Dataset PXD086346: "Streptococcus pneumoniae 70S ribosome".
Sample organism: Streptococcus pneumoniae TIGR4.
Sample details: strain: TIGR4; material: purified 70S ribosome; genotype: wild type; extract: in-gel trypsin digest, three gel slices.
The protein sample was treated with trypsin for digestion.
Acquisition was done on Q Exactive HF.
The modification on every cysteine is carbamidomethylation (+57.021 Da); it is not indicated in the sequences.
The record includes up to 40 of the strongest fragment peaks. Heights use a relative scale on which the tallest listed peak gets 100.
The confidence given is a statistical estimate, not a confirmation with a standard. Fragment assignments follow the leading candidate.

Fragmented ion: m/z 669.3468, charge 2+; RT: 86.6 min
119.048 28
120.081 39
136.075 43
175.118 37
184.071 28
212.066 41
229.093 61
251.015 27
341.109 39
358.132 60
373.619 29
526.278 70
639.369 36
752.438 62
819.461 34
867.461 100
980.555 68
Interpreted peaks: 175.118 (y1); 526.278 (y4); 639.369 (y5); 752.438 (y6); 867.461 (y7); 980.555 (y8); 229.093 (b2); 358.132 (b3); 212.066 (b2-NH3); 341.109 (b3-NH3); 120.081 (imm(F))
Rank 1: NNEIDLIGFFR (near certain)
Chemical formula: C61H92N16O18 | Bond coverage: 7 of 10 | Protein's organism: Streptococcus pneumoniae | Order not shown by the fragments: G8-F10